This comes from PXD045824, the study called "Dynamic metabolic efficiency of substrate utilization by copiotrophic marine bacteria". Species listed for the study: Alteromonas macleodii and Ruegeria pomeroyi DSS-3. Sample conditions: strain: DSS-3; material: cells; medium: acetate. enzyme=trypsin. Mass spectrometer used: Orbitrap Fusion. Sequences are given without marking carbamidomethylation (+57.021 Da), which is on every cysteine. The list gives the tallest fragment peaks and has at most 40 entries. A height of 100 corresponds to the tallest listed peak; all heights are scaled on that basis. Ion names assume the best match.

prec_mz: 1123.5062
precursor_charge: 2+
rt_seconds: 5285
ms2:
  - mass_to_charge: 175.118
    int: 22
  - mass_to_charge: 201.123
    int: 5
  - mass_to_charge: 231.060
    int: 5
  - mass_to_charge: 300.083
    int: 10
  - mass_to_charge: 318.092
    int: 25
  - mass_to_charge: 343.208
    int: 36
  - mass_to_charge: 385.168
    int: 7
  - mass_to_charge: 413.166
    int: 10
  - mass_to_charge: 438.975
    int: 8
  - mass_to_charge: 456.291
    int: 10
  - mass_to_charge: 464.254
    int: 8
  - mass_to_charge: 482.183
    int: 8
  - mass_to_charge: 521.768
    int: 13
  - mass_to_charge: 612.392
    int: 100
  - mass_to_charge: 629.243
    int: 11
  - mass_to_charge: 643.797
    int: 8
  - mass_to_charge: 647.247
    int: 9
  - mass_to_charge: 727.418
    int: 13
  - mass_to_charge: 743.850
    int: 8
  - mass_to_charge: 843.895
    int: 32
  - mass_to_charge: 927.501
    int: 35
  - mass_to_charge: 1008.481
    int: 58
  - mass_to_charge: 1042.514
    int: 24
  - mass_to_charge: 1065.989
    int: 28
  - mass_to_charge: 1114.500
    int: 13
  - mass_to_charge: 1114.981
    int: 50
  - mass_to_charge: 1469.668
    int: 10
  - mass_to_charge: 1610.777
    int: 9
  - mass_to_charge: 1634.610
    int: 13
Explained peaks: y1 175.118; y3 343.208; y5 612.392; y6 727.418; y8 927.501; y9 1042.514; y11++ 643.797; y15++ 843.895; y18++ 1008.481; y19++ 1065.989; b2 231.060; b3 318.092; b6 647.247; b15 1634.610; b3-H2O 300.083; b4-H2O 413.166; b6-H2O 629.243; parent-H2O++ 1114.500; parent-NH3++ 1114.981; SI internal 201.123
Proposed peptides:
1. DDSIESIAEEDDAEDLRPAR	0.99
Modified residues: none; Chemical formula: C90H144N26O41; Share of listed intensity explained: 86%; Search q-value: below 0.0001; Source protein: Ribonuclease E (rne, Q5LS75); Organism: Ruegeria pomeroyi; Order not shown by the fragments: I4-E5, I7-E9, E10-D11, A13-E14, L16-R17, P18-A19